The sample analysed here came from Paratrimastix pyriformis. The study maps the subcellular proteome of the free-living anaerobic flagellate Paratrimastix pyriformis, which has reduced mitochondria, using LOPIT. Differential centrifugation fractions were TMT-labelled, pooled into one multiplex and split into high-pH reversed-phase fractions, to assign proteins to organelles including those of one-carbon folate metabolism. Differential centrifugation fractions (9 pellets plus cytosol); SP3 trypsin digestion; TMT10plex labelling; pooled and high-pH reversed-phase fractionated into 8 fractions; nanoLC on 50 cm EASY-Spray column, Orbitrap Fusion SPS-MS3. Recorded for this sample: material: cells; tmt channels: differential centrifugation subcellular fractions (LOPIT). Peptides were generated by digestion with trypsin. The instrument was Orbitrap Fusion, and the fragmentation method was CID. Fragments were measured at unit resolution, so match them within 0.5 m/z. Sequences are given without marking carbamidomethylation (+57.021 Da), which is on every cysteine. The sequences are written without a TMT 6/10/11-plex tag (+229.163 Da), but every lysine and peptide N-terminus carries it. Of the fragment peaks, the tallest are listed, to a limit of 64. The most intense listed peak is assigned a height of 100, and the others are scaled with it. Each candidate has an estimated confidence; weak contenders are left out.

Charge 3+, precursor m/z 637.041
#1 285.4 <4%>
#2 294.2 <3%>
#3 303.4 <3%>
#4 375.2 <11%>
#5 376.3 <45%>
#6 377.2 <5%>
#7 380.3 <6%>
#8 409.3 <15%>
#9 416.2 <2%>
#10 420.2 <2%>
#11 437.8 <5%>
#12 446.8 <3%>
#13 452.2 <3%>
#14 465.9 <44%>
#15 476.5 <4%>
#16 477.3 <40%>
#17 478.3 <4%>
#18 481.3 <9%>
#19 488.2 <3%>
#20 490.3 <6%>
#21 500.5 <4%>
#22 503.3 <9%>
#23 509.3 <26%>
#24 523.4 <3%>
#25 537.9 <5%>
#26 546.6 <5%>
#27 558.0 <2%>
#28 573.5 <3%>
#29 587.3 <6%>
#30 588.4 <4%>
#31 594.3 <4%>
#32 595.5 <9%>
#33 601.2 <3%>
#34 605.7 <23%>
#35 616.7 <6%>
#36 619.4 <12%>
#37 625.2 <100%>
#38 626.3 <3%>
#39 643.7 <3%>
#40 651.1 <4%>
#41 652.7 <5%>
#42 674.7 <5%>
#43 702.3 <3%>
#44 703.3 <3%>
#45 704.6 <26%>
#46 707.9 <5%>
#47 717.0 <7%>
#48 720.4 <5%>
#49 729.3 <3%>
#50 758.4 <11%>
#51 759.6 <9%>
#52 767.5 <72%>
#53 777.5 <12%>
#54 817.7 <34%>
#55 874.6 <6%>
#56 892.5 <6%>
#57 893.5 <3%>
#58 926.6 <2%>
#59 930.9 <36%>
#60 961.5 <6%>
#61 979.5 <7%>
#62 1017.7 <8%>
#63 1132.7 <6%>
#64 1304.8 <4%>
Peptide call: YIVVLLSDGDQTK, 99%
Modified residues: only the fixed ones
Calculated mass: 1908.0974 Da
Matched intensity: 63%
From protein: VWFA domain-containing protein (PAPYR_2428, A0ABQ8UX80)
Species: Paratrimastix pyriformis
Order taken from the database: Y1-V4, D10-Q11
Explained peaks:
ion	m/z
y1	376.3
y1 isotope	377.2
b5^2+	409.3
y6^2+	446.8
b6^2+	465.9
y2	477.3
y7-18^2+	481.3
y7^2+	490.3
b7^2+	509.3
b9^2+	595.5
y3 or b3	605.7
b4	704.6
b11^2+	717.0
y4	720.4
b12-18^2+	758.4
b12^2+	767.5
y5	777.5
b5	817.7
y6	892.5
y6 isotope	893.5
b6	930.9
y7	979.5
b7	1017.7
b8	1132.7